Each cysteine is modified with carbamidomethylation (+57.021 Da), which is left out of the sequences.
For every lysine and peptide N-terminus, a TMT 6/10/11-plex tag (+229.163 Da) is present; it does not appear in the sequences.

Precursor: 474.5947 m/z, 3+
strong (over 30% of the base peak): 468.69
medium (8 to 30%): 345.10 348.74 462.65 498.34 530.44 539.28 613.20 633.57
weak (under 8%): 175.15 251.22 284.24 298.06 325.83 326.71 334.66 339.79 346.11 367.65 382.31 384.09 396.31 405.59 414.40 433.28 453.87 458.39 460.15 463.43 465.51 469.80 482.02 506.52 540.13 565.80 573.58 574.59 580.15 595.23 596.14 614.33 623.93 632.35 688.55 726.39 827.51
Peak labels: 498.34 is y4, 613.20 is y5 +D, 726.39 is y6 +L, 827.51 is y7 +T, 414.40 is y7++, 539.28 is y9++ +LH, 345.10 is b1 +D, 458.39 is b2 +L, 348.74 is b4++ +HT, 462.65 is b6++ +LD, 530.44 is y9-H2O++, 396.31 is b5-H2O++, 453.87 is b6-H2O++, 468.69 is precursor-H2O+++, 614.33 is y5 isotope
Rank 1: DLHTLDSHVR (prob. 99%)
Monoisotopic mass: 1420.7626 Da; Share of listed intensity explained: 70%; Backbone bonds with an ion: 6 of 9; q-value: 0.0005; Neutral mass: 1420.762 Da

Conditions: Organisms in this study: Homo sapiens and Mus musculus. The sample: material: sorted blood reticulocytes; method: TMT multiplexed, SPS-MS3 with FAIMS; fraction: BPRP fraction 11. Proteolysis was carried out with trypsin. MS2 fragmentation method: CID. Expect fragment mass errors of up to 0.5 m/z.